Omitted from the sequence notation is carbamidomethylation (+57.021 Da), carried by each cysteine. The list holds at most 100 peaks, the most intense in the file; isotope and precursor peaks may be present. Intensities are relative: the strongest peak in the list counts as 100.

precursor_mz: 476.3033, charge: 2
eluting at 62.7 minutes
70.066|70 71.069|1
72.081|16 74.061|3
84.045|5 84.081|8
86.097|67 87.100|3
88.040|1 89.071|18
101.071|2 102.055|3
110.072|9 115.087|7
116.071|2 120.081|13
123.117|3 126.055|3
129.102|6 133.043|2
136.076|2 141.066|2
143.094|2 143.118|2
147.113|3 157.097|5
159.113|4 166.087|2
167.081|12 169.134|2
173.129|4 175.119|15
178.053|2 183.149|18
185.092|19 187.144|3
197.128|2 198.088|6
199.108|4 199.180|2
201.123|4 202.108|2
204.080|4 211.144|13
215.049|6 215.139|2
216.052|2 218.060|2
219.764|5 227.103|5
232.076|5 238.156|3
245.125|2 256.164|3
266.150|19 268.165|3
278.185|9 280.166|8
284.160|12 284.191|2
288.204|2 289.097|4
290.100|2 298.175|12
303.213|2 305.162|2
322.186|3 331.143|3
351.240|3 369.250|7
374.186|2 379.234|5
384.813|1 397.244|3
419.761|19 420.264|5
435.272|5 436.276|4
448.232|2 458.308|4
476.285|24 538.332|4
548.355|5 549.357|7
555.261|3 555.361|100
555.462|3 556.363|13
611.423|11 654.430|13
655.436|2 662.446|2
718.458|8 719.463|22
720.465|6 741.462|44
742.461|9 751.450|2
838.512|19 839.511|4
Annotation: 175.119 (y1 +R), 288.204 (y2 +L), 458.308 (y4 +GL), 555.361 (y5 +P), 278.185 (y5++), 654.430 (y6 +V), 741.462 (y7 +S), 838.512 (y8 +P), 419.761 (y8++), 211.144 (b2 +LP), 298.175 (b3 +S), 397.244 (b4 +V), 538.332 (y5-NH3), 280.166 (b3-H2O), 379.234 (b4-H2O), 183.149 (a2), 369.250 (a4), 157.097 (internal-PS-CO), 167.081 (internal-PS-H2O), 169.134 (internal-VP-CO), 185.092 (internal-PS), 197.128 (internal-VP), 266.150 (internal-PSV-H2O), 268.165 (internal-PGL), 284.160 (internal-PSV), 70.066 (Imm-P), 72.081 (Imm-V), 86.097 (Imm-L/I), 71.069 (Imm-P isotope), 87.100 (Imm-L/I isotope), 420.264 (y8++ isotope), 556.363 (y5 isotope), 655.436 (y6 isotope), 742.461 (y7 isotope), 839.511 (y8 isotope)
Leading candidate: LPSVPGLLR, near certain, 99%
PTMs: none
Elemental formula: C44H78N12O11
Calculated monoisotopic mass: 950.5913 Da
Error: +0.8 ppm
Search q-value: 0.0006
Cleavage: one end was not made by the enzyme
Order taken from the database: G6-L7

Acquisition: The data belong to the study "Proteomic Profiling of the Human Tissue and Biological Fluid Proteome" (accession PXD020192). Organism: Homo sapiens. Sample details: material: medulla oblongata; clinical group: normal. The proteins were cleaved with trypsin. Precursors were fragmented using HCD; instrument: Q Exactive HF.